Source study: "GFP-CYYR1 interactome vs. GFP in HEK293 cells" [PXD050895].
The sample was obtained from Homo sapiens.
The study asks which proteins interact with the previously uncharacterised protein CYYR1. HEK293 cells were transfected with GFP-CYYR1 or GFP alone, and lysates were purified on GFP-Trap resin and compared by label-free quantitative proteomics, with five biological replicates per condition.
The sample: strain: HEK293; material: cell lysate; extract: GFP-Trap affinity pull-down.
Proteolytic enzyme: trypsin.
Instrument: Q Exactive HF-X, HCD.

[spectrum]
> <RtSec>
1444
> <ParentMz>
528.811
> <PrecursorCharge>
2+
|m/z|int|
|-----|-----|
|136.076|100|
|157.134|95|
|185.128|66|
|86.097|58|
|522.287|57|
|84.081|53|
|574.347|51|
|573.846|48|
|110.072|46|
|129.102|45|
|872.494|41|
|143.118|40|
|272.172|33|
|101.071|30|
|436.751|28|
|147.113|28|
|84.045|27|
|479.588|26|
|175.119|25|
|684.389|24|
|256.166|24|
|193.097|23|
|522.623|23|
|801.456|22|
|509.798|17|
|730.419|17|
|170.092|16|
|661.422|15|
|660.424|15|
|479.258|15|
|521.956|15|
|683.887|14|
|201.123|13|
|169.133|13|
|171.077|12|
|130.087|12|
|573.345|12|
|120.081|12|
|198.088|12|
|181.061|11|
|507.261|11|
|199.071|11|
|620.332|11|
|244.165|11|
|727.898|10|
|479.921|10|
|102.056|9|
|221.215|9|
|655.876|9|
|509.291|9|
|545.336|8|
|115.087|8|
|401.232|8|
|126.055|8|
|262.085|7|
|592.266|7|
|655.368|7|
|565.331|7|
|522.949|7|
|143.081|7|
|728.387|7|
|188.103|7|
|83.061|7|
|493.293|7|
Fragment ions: 147.11 y1 +K, 730.42 y6, 801.46 y7 +A, 401.23 y7++, 872.49 y8 +A, 436.75 y8++, 493.29 y9++ +L, 185.13 b2 +AL, 256.17 b3 +A, 129.10 y1-H2O, 130.09 y1-NH3, 157.13 a2, 84.05 imm(Q-NH3), 84.08 imm(K-NH3), 86.10 imm(L/I), 101.07 imm(Q)
Possible identities: {"ALAAADRLQK": "very high"}
Mods: none
Calculated mass: 1055.6087 Da
Explained intensity: 39%
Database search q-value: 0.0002
Species: Homo sapiens
Observed mass: 1055.607 Da